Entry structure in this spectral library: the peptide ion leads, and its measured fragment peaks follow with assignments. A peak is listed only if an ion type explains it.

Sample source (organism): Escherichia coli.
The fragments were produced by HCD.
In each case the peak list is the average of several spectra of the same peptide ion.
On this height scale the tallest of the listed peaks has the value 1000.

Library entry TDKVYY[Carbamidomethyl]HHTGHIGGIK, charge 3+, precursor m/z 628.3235
> 964.456 104 = b7
> 936.447 40 = a7
> 919.513 426 = y9
> 901.502 54 = y9-H2O
> 782.453 474 = y8
> 769.894 160 = y13^2
> 720.865 129 = y12^2 isotope
> 720.363 115 = y12^2
> 681.403 397 = y7
> 624.382 60 = y6
> 487.325 131 = y5
> 444.245 321 = b4
> 426.234 126 = b4-H2O
> 374.240 461 = y4
> 345.176 145 = b3
> 327.167 136 = b3-H2O
> 317.218 162 = y3
> 263.141 59 = int VY
> 260.197 52 = y2
> 244.130 197 = int DK
> 235.144 50 = int VY-CO
> 217.082 344 = b2
> 189.087 272 = a2
> 147.113 1000 = y1
> 136.076 367 = imm(Y)
> 130.086 654 = y1-NH3
Match probability: 99%

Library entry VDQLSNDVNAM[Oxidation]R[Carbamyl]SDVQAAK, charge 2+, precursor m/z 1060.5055
> 1559.734 320 = y14-H2O
> 900.451 116 = y8-NH3
> 755.324 80 = b7-NH3
> 718.375 44 = y7
> 631.343 51 = y6
> 543.279 156 = b5
> 525.269 90 = b5-H2O
> 516.314 373 = y5
> 456.245 330 = b4
> 444.208 55 = int DQLS
> 428.251 130 = a4
> 417.246 142 = y4
> 357.177 105 = int DQL
> 343.161 1000 = b3
> 289.187 314 = y3
> 218.150 264 = y2
> 215.103 104 = b2
> 147.113 178 = y1
Match probability: 99%

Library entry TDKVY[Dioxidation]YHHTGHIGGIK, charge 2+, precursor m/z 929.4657
> 1397.677 115 = y12-NH3
> 1219.623 120 = y11
> 1056.562 250 = y10
> 920.955 280 = prec-NH3^2
> 920.473 272 = prec-H2O^2
> 919.516 192 = y9
> 812.909 223 = y14-NH3^2
> 812.405 109 = y14-H2O^2
> 782.455 188 = y8
> 765.411 224 = y8-NH3
> 681.406 128 = y7
> 444.246 719 = b4
> 426.234 247 = b4-H2O
> 416.250 286 = a4
> 374.239 464 = y4
> 345.177 417 = b3
> 147.111 238 = y1
> 129.102 1000 = y1-H2O
Match probability: 99%

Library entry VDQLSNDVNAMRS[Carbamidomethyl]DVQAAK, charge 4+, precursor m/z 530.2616
> 779.382 448 = y14-H2O^2
> 772.347 466 = b7
> 755.327 133 = b7-NH3
> 525.267 129 = b5-H2O
> 516.315 252 = y5
> 456.247 354 = b4
> 430.192 153 = int LSND
> 428.254 102 = a4
> 417.246 128 = y4
> 357.177 158 = int DQL
> 343.161 1000 = b3
> 317.110 245 = int SND
> 289.187 351 = y3
> 218.150 497 = y2
> 215.103 684 = b2
> 187.108 474 = a2
> 147.113 606 = y1
Match probability: 99%